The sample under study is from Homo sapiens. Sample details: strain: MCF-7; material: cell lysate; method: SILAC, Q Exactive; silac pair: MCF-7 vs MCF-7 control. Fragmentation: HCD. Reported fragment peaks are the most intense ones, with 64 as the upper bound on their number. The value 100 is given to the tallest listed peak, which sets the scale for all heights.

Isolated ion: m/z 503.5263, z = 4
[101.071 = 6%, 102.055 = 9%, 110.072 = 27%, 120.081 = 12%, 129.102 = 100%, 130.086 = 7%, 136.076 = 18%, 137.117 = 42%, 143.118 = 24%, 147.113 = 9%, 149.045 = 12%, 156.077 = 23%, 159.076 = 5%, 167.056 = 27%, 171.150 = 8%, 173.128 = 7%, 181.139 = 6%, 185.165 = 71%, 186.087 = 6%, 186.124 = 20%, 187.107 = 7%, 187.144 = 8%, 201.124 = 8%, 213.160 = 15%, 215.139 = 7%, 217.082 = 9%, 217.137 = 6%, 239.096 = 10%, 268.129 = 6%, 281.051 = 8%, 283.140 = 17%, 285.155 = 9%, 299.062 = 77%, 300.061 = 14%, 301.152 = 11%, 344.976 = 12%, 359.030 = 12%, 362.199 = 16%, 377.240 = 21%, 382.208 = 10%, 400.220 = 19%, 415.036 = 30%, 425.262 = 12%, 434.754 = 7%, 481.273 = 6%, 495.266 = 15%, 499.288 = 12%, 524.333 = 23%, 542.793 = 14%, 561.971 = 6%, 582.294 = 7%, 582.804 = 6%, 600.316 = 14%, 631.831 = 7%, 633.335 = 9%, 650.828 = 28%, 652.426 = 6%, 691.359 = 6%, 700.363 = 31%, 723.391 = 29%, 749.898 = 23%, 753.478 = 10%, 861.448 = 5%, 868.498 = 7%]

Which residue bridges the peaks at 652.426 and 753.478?
They sit 101.052 apart, and that matches threonine (T) (residue mass 101.048).

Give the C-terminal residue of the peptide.
Residue: histidine (H).

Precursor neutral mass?
Taking the proton mass 1.00728 off the m/z and then multiplying by 4 gives 2010.076 Da.

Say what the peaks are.
185.165 a2; 700.363 y12++; 650.828 y11++; 110.072 H immonium; 524.333 y4; 156.077 y1; 749.898 y13++; 377.240 y6++; 400.220 int. VDGK; 362.199 y9+++; 213.160 b2; 600.316 y16+++; 542.793 y9++; 425.262 y3; 301.152 int. DGK; 753.478 y6; 633.335 y17+++; 102.055 E immonium; 868.498 y7; 434.754 y7++; 691.359 y12-H2O++; 652.426 y5; 561.971 y15+++

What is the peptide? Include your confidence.
  IVDGKVVSETN(deam)DTKVLRH (prob. 99%)

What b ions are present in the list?
b2.

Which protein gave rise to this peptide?
Keratin, type I cytoskeletal 18 (KRT18, P05783), residues 413 to 430.